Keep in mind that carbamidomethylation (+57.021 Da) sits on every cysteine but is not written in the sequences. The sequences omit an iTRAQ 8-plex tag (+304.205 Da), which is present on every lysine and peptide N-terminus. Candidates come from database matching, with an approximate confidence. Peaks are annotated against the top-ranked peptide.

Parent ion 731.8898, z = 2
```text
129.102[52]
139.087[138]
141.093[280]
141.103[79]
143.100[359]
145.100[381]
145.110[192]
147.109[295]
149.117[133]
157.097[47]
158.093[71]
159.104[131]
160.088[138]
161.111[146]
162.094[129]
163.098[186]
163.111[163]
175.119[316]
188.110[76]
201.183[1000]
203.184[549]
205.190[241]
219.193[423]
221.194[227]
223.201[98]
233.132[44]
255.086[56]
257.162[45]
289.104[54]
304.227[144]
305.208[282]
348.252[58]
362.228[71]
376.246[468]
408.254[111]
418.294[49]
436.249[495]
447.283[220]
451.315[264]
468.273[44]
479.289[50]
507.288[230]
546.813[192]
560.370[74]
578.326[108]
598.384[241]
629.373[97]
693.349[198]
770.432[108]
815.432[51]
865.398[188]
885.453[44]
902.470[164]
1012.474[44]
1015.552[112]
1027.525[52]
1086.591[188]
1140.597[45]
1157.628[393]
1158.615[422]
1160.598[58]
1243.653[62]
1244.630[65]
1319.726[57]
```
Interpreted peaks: 451.315 is y1, 598.384 is y2, 770.432 is y4, 885.453 is y5, 1027.525 is y7, 436.249 is b1, 507.288 is b2, 578.326 is b3, 693.349 is b4, 865.398 is b6, 1012.474 is b7, 408.254 is a1, 479.289 is a2, 305.208 is whole tag
Sequence: MAADGDFK, firm
Calculated monoisotopic mass: 1461.7747 Da | Share of listed intensity explained: 21% | Cleavages seen: 6 of 7 | Order not fixed by the main ion series: G5-D6

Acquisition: This sample is of Homo sapiens origin. Recorded for this sample: material: uterosacral ligament connective tissue. Proteolysis was carried out with trypsin. The data come from Q Exactive.